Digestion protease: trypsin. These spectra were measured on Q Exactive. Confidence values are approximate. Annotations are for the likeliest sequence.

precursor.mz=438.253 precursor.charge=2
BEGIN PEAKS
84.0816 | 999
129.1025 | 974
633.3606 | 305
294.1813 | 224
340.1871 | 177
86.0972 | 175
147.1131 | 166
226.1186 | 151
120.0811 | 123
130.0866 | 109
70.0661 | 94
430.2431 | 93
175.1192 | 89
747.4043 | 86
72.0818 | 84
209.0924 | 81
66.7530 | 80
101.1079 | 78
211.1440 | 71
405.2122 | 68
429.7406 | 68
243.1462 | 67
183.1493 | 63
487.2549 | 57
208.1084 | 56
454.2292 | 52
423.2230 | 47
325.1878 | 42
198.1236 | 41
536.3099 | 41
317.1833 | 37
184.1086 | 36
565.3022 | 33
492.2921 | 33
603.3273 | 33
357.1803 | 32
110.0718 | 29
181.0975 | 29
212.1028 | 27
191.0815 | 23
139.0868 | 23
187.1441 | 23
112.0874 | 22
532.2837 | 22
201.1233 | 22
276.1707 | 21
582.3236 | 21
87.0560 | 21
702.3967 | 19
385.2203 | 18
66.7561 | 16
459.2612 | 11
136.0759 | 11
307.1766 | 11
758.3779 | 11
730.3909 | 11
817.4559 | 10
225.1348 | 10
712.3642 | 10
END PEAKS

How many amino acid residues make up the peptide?
Peptide length = 7 residues.

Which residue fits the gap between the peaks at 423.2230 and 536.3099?
The peaks are 113.0869 apart, matching leucine or isoleucine (L/I) with residue mass 113.0841.

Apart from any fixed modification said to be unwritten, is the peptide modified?
No modification to report.

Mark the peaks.
- 147.1131: y1
- 294.1813: y2
- 423.2230: y3
- 536.3099: y4
- 633.3606: y5
- 317.1833: y5(2+)
- 747.4043: y6
- 243.1462: b2
- 582.3236: b5
- 129.1025: y1-H2O
- 130.0866: y1-NH3
- 276.1707: y2-H2O
- 405.2122: y3-H2O
- 225.1348: b2-H2O
- 226.1186: b2-NH3
- 565.3022: b5-NH3
- 712.3642: b6-NH3
- 101.1079: a1
- 429.7406: precursor-NH3(2+)
- 325.1878: NPL internal
- 340.1871: PLE internal
- 454.2292: NPLE internal
- 487.2549: PLEF internal
- 70.0661: imm P
- 84.0816: imm K-NH3
- 86.0972: imm L/I
- 87.0560: imm N
- 120.0811: imm F

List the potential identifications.
KNPLEFK - secure, 99%
Looks chimeric with: RIDAFVR (2+, m/z 438.76): y1 175.1192, b3 385.2203, y4 492.2921, b5 603.3273, b6 702.3967